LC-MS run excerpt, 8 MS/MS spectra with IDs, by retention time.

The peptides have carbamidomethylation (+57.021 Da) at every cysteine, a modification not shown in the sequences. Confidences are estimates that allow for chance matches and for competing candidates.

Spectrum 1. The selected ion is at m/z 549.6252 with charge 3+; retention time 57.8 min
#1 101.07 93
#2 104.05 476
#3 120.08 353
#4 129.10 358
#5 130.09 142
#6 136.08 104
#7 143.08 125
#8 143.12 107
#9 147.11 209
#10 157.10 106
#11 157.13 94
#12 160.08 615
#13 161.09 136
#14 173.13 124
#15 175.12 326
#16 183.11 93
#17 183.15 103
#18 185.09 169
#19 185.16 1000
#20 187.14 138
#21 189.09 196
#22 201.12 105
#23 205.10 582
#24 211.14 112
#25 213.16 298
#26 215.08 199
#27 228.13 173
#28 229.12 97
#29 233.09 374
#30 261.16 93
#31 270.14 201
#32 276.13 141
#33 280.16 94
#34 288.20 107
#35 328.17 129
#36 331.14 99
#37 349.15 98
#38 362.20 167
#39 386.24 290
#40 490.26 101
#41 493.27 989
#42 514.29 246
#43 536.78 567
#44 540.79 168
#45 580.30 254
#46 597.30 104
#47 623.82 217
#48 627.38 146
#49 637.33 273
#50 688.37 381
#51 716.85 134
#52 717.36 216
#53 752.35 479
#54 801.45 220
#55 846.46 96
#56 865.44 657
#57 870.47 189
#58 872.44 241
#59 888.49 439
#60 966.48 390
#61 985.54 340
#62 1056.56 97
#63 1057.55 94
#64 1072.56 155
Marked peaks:
y(1): 175.12
y(7): 846.46
y(9): 1072.56
y(9)²⁺: 536.78
y(10)²⁺: 580.30
y(11)²⁺: 623.82
b(2): 189.09
b(3)-H2O: 270.14
a(2): 161.09
Candidate: TSVISSPEDDSLIKR
Estimated probability: 0.90
Mods: none | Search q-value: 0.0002 | Order taken from the database: T1-S2, V3-I4, P7-E8, D9-K14

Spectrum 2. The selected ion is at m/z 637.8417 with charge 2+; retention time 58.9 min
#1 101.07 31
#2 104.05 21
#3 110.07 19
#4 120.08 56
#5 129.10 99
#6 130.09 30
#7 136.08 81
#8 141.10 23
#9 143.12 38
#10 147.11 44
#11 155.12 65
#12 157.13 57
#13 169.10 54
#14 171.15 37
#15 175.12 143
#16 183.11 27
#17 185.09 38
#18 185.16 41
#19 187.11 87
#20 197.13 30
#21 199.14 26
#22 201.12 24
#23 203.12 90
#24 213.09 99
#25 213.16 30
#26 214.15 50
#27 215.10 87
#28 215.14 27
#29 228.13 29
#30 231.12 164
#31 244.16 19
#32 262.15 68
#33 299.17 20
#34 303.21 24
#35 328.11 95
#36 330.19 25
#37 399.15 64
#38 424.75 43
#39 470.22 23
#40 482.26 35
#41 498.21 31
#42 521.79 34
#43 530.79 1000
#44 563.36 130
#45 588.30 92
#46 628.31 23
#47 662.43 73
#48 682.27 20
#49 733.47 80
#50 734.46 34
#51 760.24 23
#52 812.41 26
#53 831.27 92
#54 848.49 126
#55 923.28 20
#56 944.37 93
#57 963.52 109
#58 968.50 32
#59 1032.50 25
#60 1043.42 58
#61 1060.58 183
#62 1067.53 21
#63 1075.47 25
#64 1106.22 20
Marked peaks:
y(1): 175.12
y(2): 303.21
y(4): 563.36
y(5): 662.43
y(6): 733.47
y(7): 848.49
y(7)²⁺: 424.75
y(8): 963.52
y(8)²⁺: 482.26
y(9): 1060.58
y(9)²⁺: 530.79
y(10)²⁺: 588.30
b(2): 215.10
y(9)-H2O²⁺: 521.79
a(2): 187.11
int DP-CO: 185.09
int DP: 213.09
int DPD: 328.11
int PDDA: 399.15
int PDDAV: 498.21
immonium F: 120.08
Candidate: VDPDDAVFLKR
Estimated probability: 0.99
Mods: none | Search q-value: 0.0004 | Order taken from the database: F8-L9

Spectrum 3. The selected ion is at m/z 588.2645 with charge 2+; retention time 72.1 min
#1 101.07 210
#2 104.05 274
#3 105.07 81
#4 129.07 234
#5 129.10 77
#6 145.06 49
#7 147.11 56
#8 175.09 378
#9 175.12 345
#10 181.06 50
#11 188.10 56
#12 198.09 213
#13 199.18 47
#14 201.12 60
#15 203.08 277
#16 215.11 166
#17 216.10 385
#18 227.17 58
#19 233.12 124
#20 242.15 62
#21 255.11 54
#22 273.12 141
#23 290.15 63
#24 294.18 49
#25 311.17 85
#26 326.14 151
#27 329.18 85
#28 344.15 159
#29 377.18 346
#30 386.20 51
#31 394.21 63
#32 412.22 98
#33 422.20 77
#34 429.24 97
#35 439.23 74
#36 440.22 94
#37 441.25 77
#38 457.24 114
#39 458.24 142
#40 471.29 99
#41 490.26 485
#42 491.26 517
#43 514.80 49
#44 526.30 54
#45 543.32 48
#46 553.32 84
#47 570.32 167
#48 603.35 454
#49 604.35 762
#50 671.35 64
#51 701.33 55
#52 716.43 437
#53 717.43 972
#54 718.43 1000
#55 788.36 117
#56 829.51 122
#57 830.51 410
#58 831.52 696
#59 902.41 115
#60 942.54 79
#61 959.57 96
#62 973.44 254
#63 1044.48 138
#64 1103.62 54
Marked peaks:
y(1): 147.11
y(2): 294.18
y(3): 441.25
y(5): 701.33
y(6): 788.36
y(7): 902.41
y(8): 973.44
y(9): 1044.48
b(2): 203.08
y(1)-H2O: 129.10
a(2): 175.09
immonium M: 104.05
Candidate: MAANSMEFFK
Estimated probability: 0.90
Mods: none | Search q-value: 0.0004 | Order taken from the database: M6-E7
Apparently also in the isolation window: AGSQLLILSDR/2 at m/z 586.84, with b(2) 129.07, y(1) 175.12, b(3) 216.10, y(2) 290.15, b(4) 344.15, y(3) 377.18, b(5) 457.24, y(4) 490.26, b(6) 570.32, y(5) 603.35, y(6) 716.43, y(7) 829.51

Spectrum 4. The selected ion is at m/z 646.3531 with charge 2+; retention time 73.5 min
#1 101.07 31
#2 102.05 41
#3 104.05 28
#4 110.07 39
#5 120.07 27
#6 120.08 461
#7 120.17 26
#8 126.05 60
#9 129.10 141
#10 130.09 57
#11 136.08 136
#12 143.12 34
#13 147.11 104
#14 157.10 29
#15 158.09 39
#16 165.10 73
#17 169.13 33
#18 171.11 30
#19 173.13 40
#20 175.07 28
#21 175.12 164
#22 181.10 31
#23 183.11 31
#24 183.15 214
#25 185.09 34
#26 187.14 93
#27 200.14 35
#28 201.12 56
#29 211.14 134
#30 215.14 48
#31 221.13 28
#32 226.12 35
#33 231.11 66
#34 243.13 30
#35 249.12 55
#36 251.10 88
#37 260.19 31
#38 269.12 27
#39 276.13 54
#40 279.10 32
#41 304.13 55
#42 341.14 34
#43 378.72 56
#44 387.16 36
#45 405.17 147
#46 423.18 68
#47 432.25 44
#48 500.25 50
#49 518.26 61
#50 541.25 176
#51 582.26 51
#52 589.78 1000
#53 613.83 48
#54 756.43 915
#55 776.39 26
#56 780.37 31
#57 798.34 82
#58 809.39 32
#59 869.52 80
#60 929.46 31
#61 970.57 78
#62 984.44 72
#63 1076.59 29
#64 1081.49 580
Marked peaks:
y(1): 175.12
y(7): 756.43
y(7)²⁺: 378.72
y(8): 869.52
y(9): 970.57
b(2): 175.07
b(4): 423.18
y(1)-NH3: 158.09
b(3)-H2O: 304.13
b(4)-H2O: 405.17
b(5)-H2O: 518.26
immonium F: 120.08
Candidate: SSFTLPATNVVR
Estimated probability: 0.90
Mods: none | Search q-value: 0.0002 | Order taken from the database: P6-V11
Apparently also in the isolation window: IPPSVTDEMFR/2 at m/z 646.32, with b(2) 211.14, y(4) 582.26, y(6) 798.34, y(8) 984.44, y(9) 1081.49

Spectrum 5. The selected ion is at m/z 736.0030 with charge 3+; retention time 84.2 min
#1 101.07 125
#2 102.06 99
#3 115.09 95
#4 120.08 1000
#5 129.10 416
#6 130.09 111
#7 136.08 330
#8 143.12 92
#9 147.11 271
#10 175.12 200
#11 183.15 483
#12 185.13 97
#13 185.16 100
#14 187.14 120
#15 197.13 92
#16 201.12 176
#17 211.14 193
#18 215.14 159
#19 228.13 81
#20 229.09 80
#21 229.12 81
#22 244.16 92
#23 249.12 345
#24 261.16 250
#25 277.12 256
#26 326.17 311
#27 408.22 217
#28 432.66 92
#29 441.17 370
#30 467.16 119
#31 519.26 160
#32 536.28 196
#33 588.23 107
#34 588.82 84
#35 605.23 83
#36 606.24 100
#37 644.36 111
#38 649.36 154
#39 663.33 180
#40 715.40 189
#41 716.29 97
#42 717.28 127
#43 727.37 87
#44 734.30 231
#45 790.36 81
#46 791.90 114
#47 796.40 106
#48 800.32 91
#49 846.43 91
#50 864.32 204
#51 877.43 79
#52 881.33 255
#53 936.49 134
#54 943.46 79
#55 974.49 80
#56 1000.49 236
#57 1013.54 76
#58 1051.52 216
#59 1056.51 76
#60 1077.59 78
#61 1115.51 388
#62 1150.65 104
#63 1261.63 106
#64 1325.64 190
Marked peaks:
y(1): 147.11
y(2): 261.16
y(3): 408.22
y(4): 536.28
y(5): 649.36
y(6): 796.40
y(7): 943.46
y(8): 1000.49
y(9): 1115.51
y(11): 1325.64
y(11)²⁺: 663.33
b(2): 277.12
b(5): 606.24
b(6): 734.30
b(7): 881.33
y(1)-H2O: 129.10
y(1)-NH3: 130.09
y(4)-NH3: 519.26
y(8)-CH4SO: 936.49
b(5)-H2O: 588.23
b(6)-H2O: 716.29
b(6)-NH3: 717.28
b(7)-NH3: 864.32
a(2): 249.12
int PL-CO: 183.15
int LD-CO: 201.12
int PL: 211.14
int NN: 229.09
int LD: 229.12
int PLD: 326.17
int DGFM(+15.99): 467.16
immonium Q: 101.07
immonium E: 102.06
immonium F: 120.08
Candidate: FENNTQM(+15.99)PLDGFM(+15.99)IQFNK
Estimated probability: 0.99
Mods: oxidation on M7 and oxidation on M13 | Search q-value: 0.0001 | Order taken from the database: F1-E2, N3-T5, P8-L9

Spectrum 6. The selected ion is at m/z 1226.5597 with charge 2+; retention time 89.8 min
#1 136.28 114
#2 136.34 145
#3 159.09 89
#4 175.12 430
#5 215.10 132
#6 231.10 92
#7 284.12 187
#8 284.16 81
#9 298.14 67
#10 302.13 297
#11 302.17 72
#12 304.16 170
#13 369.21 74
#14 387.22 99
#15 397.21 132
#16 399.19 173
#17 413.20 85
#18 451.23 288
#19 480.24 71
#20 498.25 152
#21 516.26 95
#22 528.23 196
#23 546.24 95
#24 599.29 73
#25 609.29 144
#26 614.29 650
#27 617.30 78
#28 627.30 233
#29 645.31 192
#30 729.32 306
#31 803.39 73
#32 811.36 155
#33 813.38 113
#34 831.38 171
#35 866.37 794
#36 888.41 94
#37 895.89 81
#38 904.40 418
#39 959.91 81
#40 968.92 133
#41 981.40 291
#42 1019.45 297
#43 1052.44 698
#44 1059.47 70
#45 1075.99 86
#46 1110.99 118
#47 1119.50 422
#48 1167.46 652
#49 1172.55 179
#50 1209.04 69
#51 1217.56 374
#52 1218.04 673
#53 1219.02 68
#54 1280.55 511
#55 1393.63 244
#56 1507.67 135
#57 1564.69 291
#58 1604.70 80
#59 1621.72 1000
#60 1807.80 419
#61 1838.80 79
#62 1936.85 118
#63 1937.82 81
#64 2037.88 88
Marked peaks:
y(1): 175.12
y(2): 304.16
y(3): 451.23
y(4): 614.29
y(5): 729.32
y(6): 866.37
y(7): 981.40
y(8): 1052.44
y(9): 1167.46
y(10): 1280.55
y(11): 1393.63
y(12): 1507.67
y(13): 1564.69
y(14): 1621.72
y(14)²⁺: 811.36
y(15): 1807.80
y(15)²⁺: 904.40
y(16)²⁺: 968.92
y(17): 2037.88
y(17)²⁺: 1019.45
y(18)²⁺: 1075.99
y(19)²⁺: 1119.50
b(2): 215.10
b(3): 302.13
b(5): 516.26
b(6): 645.31
b(7): 831.38
b(8): 888.41
b(10): 1059.47
b(11): 1172.55
b(17): 1838.80
y(14)-NH3: 1604.70
y(15)-NH3²⁺: 895.89
y(16)-H2O²⁺: 959.91
y(19)-NH3²⁺: 1110.99
b(3)-H2O: 284.12
b(4)-H2O: 397.21
b(5)-H2O: 498.25
b(6)-H2O: 627.30
b(7)-H2O: 813.38
a(7): 803.39
prec-NH3²⁺: 1218.04
int TE: 231.10
int SLT-H2O: 284.16
int SLT: 302.17
immonium W: 159.09
Candidate: VDSLTEWGGNLLDADHDYFER
Estimated probability: 0.99
Mods: none | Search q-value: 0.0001 | Order taken from the database: V1-D2

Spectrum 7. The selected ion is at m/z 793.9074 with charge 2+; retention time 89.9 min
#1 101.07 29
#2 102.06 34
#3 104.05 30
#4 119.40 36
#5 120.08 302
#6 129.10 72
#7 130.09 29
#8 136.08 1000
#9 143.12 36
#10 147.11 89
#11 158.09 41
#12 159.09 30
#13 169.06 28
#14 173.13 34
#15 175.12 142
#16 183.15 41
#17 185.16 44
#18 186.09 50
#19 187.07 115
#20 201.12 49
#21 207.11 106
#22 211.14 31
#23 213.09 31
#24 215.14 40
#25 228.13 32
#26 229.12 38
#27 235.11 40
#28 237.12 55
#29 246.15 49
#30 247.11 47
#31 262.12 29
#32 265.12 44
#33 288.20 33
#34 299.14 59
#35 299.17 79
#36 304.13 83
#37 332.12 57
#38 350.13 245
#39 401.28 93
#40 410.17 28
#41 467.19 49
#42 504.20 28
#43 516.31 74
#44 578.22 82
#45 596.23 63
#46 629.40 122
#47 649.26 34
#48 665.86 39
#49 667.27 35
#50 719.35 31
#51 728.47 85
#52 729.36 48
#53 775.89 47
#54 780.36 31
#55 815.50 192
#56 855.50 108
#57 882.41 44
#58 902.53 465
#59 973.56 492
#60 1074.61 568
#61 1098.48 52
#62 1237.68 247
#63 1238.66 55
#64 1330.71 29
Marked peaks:
y(1): 175.12
y(2): 288.20
y(3): 401.28
y(4): 516.31
y(5): 629.40
y(6): 728.47
y(7): 815.50
y(8): 902.53
y(9): 973.56
y(10): 1074.61
y(11): 1237.68
b(2): 187.07
b(3): 350.13
y(1)-NH3: 158.09
b(2)-H2O: 169.06
b(3)-H2O: 332.12
b(5)-H2O: 596.23
b(6)-H2O: 667.27
a(1): 102.06
int ID-CO: 201.12
int ID: 229.12
int YT-CO: 237.12
int YT-H2O: 247.11
int YT: 265.12
immonium Y: 136.08
Candidate: EGYYTASSVIDLLR
Estimated probability: 0.99
Mods: none | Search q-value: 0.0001 | Order taken from the database: E1-G2

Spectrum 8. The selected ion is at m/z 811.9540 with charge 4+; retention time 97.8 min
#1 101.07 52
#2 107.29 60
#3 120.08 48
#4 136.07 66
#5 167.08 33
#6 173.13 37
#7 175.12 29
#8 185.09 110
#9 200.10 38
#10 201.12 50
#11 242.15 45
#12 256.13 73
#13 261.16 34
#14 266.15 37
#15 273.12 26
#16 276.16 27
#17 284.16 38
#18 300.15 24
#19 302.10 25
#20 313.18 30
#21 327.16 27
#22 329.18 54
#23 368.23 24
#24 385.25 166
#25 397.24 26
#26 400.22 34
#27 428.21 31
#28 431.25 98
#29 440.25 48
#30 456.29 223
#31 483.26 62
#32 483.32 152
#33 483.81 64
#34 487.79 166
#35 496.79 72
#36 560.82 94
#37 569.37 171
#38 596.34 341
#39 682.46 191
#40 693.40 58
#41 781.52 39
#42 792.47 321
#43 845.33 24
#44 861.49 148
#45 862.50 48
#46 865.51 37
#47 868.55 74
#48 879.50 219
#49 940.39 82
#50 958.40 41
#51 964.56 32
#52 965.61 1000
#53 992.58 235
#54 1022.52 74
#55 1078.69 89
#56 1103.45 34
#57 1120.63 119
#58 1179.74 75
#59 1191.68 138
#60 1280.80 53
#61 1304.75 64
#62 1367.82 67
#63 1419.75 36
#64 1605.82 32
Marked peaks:
y(1): 175.12
y(3): 385.25
y(4): 456.29
y(5): 569.37
y(6): 682.46
y(7): 781.52
y(8): 868.55
y(9): 965.61
y(10): 1078.69
y(11): 1179.74
y(13): 1367.82
b(2): 185.09
b(3): 256.13
b(4): 327.16
b(7): 693.40
b(8): 792.47
b(9): 879.50
b(9)²⁺: 440.25
b(10): 992.58
b(10)²⁺: 496.79
b(11): 1120.63
b(11)²⁺: 560.82
b(12): 1191.68
b(12)²⁺: 596.34
b(13): 1304.75
y(3)-NH3: 368.23
b(2)-H2O: 167.08
b(9)-H2O: 861.49
b(9)-H2O²⁺: 431.25
b(10)-H2O²⁺: 487.79
int SI-CO: 173.13
int QA: 200.10
int SI: 201.12
int IQ: 242.15
int PSV-H2O: 266.15
int SGGA: 273.12
int PSV: 284.16
int ALD: 300.15
int DGE: 302.10
int IQA: 313.18
int SIQ: 329.18
int PLVS: 397.24
int SIQA: 400.22
int QALD: 428.21
immonium Q: 101.07
Candidate: (+42.01)-AAAARPLVSIQALDGESGGASTTLPSVLLAPIR
Estimated probability: 0.99
Mods: acetylation on the N-terminus | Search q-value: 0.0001 | Order taken from the database: A1-A2, R5-L7, D14-A20, S21-T22, P31-I32

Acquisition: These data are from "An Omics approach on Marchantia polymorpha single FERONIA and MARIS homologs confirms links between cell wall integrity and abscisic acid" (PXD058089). The sample is from Marchantia polymorpha. The sample: run type: fraction series; material: thallus with rhizoids; pooled conditions: Tak-1, Tak-2, Mpfer-1, Mpmri-1; extract: strong cation exchange fractionation; fraction: SCX fraction 7. Proteins were cut into peptides with trypsin. Instrument: Q Exactive Plus, HCD.